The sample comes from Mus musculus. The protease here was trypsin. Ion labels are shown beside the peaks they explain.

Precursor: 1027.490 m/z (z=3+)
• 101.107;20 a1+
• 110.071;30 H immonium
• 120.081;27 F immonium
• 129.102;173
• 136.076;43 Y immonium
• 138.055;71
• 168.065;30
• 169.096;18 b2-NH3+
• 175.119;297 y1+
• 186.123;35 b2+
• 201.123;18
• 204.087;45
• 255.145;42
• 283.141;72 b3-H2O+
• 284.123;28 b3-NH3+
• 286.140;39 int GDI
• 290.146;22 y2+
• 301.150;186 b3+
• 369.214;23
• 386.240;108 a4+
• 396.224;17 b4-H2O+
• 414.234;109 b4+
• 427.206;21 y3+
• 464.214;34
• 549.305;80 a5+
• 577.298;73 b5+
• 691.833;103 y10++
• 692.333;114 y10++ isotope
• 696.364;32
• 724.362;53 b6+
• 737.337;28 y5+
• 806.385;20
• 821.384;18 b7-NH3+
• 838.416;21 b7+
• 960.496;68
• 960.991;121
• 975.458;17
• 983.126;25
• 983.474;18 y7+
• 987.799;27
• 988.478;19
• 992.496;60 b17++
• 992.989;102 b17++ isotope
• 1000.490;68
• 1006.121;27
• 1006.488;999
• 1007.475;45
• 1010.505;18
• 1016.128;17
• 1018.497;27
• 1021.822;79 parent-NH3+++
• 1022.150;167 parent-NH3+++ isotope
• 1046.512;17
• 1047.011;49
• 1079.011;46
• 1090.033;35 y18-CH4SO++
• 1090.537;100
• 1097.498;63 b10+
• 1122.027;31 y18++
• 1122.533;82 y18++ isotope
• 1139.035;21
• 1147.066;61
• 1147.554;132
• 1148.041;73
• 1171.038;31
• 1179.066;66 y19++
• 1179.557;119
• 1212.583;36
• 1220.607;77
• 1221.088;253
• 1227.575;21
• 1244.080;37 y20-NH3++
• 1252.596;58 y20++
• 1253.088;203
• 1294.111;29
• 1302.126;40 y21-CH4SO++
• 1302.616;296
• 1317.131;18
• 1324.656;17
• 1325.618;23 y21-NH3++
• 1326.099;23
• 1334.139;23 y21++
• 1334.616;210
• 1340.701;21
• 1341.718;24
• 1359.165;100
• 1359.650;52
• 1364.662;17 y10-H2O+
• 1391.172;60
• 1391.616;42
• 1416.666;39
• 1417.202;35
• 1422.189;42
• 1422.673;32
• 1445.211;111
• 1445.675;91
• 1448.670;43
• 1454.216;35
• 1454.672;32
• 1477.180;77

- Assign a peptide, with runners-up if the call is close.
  {"KGDIYFNSGDLLM(ox)IDRENFVYFHDR": "secure"}

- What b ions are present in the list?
  b2, b3, b4, b5, b6, b7, b10 and b17.

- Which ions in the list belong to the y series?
  y1, y2, y3, y5, y7, y10, y18, y19, y20 and y21.